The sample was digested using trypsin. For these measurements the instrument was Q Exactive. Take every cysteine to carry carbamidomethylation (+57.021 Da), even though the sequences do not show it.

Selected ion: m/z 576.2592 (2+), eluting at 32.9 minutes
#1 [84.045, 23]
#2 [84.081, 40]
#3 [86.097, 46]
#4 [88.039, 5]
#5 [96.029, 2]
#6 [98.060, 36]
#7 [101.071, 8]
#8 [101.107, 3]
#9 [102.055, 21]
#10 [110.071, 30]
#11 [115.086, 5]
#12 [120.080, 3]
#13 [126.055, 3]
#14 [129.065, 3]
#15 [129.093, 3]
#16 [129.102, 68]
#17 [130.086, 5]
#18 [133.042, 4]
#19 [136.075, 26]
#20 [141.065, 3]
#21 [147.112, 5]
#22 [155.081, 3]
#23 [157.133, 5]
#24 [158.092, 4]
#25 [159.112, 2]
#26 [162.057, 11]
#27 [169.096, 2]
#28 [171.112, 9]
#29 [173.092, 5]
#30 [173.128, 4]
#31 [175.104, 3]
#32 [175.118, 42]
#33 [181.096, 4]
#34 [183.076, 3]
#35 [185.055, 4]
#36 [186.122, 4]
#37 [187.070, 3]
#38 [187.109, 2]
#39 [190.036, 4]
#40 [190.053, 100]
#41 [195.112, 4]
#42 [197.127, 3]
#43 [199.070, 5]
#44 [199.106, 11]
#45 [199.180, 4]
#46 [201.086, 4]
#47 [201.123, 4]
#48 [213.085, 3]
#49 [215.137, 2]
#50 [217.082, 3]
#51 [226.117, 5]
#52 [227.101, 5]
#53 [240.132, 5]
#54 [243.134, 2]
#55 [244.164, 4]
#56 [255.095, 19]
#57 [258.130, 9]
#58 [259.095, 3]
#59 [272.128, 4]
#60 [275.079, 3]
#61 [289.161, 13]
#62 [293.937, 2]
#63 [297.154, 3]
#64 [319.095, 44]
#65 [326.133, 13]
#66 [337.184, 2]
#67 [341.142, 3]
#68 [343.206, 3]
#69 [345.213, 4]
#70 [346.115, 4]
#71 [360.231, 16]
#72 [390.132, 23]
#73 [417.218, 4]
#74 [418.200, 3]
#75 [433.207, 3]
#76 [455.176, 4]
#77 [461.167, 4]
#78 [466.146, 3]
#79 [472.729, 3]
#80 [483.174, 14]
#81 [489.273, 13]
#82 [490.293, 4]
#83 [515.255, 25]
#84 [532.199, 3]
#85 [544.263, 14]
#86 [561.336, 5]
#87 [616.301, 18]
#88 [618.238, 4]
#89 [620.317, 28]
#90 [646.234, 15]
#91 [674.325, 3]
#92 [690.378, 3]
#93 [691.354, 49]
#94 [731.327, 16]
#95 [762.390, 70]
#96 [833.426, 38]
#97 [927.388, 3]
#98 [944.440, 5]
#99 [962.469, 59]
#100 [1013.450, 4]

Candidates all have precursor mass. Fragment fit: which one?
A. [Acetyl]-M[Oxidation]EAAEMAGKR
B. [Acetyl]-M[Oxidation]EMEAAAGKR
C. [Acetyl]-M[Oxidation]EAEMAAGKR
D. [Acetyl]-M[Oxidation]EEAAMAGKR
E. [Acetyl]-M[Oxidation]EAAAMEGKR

E, namely [Acetyl]-M[Oxidation]EAAAMEGKR. Matching the b and y ions to the spectrum gives 11 for A, 7 for B, 9 for C, 7 for D and 14 for E.

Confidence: high, 90%
Peak assignments: 84.045 is imm(E-H2O); 84.081 is imm(K-NH3); 101.107 is imm(K); 102.055 is imm(E); 158.092 is y1-NH3; 162.057 is a1; 173.092 is EA-CO internal; 175.118 is y1; 183.076 is EA-H2O internal; 186.122 is GK internal; 187.070 is EG internal; 190.053 is b1; 201.086 is EA internal; 255.095 is b2-CH4SO; 319.095 is b2; 326.133 is b3-CH4SO; 343.206 is y3-NH3; 360.231 is y3; 390.132 is b3; 417.218 is y8++; 461.167 is b4; 472.729 is y9-H2O++; 489.273 is y4; 532.199 is b5; 544.263 is precursor-CH4SO++; 620.317 is y5; 674.325 is y6-NH3; 691.354 is y6; 762.390 is y7; 833.426 is y8; 962.469 is y9